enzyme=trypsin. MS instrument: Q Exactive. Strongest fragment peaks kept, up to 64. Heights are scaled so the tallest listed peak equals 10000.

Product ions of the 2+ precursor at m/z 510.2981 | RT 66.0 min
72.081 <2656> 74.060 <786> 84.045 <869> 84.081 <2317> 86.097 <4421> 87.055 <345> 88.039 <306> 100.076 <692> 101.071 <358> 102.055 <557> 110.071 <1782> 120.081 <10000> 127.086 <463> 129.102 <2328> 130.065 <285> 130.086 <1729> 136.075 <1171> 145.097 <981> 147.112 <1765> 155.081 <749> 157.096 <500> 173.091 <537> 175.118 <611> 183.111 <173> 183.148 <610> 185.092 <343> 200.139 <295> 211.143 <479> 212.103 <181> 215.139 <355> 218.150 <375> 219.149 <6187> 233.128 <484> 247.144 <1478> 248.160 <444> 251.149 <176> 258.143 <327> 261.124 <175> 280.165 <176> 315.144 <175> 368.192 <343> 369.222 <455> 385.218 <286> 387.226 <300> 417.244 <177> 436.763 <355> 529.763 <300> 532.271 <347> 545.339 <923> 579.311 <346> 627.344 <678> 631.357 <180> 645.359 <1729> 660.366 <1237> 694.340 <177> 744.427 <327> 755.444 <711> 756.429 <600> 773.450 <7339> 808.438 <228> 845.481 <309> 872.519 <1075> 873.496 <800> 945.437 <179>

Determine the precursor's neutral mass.
A neutral mass of 1018.582 Da follows from (m/z − 1.00728) × 2.

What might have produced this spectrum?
{"FVLDRLEK": "confident"}

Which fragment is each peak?
72.081 is imm. V | 84.045 is imm. E-18 | 84.081 is imm. K-17 | 86.097 is imm. L/I | 88.039 is imm. D | 102.055 is imm. E | 120.081 is imm. F | 129.102 is y1-18 | 130.086 is y1-17 | 147.112 is y1 | 219.149 is a2 | 247.144 is b2 | 258.143 is y2-18 | 385.218 is int(LDR) | 387.226 is y6^2+ | 436.763 is y7^2+ | 545.339 is y4 | 631.357 is b5 | 660.366 is y5 | 755.444 is y6-18 | 756.429 is y6-17 | 773.450 is y6 | 872.519 is y7